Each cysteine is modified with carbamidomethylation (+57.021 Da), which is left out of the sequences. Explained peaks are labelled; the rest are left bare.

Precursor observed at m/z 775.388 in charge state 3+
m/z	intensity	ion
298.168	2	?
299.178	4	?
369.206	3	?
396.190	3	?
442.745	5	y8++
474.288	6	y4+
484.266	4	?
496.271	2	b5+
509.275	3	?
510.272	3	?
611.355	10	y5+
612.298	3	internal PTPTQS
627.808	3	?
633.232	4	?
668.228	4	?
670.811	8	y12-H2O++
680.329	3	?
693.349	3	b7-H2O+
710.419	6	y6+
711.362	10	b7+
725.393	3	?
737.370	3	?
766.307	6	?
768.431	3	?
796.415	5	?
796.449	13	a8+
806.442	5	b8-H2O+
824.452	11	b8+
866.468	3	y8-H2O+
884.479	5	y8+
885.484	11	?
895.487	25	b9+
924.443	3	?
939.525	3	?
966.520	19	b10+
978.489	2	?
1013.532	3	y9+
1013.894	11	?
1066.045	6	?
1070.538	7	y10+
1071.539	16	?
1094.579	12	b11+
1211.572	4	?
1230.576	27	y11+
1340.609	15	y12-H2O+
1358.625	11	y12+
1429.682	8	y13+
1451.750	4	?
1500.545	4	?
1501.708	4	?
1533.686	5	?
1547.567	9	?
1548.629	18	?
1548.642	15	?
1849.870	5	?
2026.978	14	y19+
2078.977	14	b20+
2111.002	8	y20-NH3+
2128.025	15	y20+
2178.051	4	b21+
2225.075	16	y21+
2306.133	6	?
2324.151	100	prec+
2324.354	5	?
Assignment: VPTPTQSIAAQCGESSVHVEVK, almost certain
PTMs: only the fixed ones; Formula: C98H162N28O35S; Intensity explained: 67%; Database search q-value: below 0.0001; Neutral mass: 2323.142 Da; Order not shown by the fragments: P4-T5, Q6-S7, V19-E20

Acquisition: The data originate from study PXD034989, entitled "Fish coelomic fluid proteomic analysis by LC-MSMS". The proteins were cleaved with trypsin. Run on timsTOF Pro.